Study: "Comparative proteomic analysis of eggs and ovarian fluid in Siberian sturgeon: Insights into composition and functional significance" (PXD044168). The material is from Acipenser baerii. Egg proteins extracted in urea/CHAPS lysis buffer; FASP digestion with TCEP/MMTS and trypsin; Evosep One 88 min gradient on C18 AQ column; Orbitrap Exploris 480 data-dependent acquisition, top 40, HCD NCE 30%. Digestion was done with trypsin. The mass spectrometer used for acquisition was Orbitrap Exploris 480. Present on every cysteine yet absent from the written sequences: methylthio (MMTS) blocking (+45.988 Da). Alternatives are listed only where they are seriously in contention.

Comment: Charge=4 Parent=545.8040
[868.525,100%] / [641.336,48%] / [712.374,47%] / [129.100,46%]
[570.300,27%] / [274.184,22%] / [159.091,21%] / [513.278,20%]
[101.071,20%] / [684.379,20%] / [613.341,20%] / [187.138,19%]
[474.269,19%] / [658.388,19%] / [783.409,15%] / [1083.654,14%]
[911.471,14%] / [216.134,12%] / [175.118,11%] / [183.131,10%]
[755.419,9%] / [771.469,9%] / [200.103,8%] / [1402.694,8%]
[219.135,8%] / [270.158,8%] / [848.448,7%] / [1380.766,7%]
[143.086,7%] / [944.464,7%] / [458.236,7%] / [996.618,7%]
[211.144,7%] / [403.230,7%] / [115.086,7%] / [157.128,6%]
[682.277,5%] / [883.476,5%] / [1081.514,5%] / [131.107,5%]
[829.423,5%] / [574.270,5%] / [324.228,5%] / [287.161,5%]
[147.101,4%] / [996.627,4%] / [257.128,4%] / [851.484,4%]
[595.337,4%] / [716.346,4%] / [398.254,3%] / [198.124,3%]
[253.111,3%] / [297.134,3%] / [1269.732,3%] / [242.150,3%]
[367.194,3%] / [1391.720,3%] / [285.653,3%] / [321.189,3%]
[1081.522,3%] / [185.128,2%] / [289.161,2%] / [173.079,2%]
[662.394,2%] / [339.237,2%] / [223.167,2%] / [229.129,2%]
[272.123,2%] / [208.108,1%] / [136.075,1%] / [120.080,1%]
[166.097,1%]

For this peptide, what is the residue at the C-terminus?
The residue is arginine (R).

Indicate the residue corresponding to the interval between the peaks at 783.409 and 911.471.
A residue mass of 128.059, that of glutamine (Q), matches the observed gap of 128.062.

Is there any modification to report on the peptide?
Nope.

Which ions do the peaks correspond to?
- y1, 175.118
- y2, 274.184
- y3, 403.230
- y4, 474.269
- y6, 658.388
- y7, 771.469
- y8, 868.525
- y9, 996.618
- y10, 1083.654
- y11, 1269.732
- b3, 398.254
- b4, 513.278
- b5, 570.300
- b5(2+), 285.653
- b6, 641.336
- b7, 712.374
- b8, 783.409
- b9, 911.471
- y12-NH3, 1380.766
- b13-H2O, 1391.720
- a6, 613.341
- a7, 684.379
- a8, 755.419
- a9, 883.476
- int(LA), 185.128
- int(SK-H2O), 198.124
- int(AQ), 200.103
- int(PL), 211.144
- int(SK), 216.134
- int(LQ), 242.150
- int(AAE), 272.123
- int(PLL), 324.228
- int(KPL), 339.237
- imm Q, 101.071
- imm W, 159.091

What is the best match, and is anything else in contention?
RLQDGAAAQWSKPLLAAEVR
Match confidence: 0.99

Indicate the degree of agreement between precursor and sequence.
Referenced to the computed m/z of 545.8038, the error is +0.3 ppm.

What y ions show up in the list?
y1, y2, y3, y4, y6, y7, y8, y9, y10 and y11.

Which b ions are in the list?
b3, b4, b5, b6, b7, b8 and b9.

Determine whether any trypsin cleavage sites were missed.
1 (after R1).